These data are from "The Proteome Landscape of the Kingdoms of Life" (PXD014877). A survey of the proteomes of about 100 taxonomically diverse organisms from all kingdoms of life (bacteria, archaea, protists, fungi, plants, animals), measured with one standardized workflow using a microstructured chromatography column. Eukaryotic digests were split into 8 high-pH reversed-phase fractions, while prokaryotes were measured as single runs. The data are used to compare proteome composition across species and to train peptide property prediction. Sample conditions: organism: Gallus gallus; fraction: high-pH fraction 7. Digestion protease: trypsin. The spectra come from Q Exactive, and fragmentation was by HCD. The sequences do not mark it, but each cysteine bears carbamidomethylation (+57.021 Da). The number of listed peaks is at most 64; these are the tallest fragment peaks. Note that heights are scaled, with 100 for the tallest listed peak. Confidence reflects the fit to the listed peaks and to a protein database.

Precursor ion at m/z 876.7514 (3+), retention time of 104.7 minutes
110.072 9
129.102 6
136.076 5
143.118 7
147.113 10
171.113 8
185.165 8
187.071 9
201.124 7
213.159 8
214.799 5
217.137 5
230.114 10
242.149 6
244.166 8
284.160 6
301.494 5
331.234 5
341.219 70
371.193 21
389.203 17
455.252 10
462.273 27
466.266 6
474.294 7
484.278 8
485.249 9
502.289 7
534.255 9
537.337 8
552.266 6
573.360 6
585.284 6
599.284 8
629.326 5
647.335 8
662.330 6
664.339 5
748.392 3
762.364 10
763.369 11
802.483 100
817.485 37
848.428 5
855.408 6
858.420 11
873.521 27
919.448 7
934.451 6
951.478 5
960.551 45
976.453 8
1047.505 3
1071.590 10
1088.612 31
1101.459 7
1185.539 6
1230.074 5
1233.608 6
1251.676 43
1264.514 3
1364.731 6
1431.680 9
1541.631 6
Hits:
  VAAGDHLVHHCPTWQWASGEELK, good
Theoretical neutral mass: 2627.2339 Da; Share of listed intensity explained: 13%; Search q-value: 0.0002; Stretches of unproven order: V1-A2, G4-L7, V8-C11, P12-T13, W16-A17, S18-L22
Marked peaks: y1 147.113, y12 1431.680, Imm-H 110.072, b2 171.113, b11^2 599.284, y8 919.448, a2 143.118, y20-17^2 1185.539, y10 1233.608, y1-18 129.102, y6 662.330, b3 242.149, b15^2 855.408, b7 664.339, y9 1047.505